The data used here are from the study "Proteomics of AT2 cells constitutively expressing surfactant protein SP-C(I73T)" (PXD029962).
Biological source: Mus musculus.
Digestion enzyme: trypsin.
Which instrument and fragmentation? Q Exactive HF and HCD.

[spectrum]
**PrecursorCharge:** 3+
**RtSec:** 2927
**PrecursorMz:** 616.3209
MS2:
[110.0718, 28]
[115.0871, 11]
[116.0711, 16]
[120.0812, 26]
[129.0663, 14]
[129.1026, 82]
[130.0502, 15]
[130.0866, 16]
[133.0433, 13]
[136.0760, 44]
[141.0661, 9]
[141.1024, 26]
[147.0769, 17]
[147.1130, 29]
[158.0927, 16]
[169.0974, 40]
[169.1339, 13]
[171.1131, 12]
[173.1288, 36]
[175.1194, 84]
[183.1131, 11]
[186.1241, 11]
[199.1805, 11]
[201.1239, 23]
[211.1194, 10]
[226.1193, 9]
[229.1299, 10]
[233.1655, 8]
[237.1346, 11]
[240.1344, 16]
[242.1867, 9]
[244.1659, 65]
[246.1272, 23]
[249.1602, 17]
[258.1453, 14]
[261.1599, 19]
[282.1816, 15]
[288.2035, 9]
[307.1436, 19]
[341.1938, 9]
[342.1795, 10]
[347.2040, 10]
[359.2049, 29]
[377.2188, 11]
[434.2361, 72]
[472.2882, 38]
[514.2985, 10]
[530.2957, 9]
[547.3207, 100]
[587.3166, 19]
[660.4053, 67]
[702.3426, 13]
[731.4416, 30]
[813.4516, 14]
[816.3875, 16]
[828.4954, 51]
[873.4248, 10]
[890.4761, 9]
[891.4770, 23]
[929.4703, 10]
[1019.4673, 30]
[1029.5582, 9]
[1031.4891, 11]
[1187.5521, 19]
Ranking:
#1 KLSNAESSSDPAILSTAR, very high, 99%
Matched intensity: 36%
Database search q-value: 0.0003
From protein: CST complex subunit STN1 (Stn1, Q8K2X3)
Species: Mus musculus
Residues whose order the peaks leave open: K1-L2, S3-A5, E6-D10, T16-A17
Assignments: y1 +R at 175.1194 | y3 +TA at 347.2040 | y4 +S at 434.2361 | y5 +L at 547.3207 | y6 +I at 660.4053 | y7 +A at 731.4416 | y8 +P at 828.4954 | b2 +KL at 242.1867 | b5 +SNA at 514.2985 | b10 at 1019.4673 | b12 +PA at 1187.5521 | y1-NH3 at 158.0927 | y2-NH3 at 229.1299 | y5-NH3 at 530.2957 | int PAI at 282.1816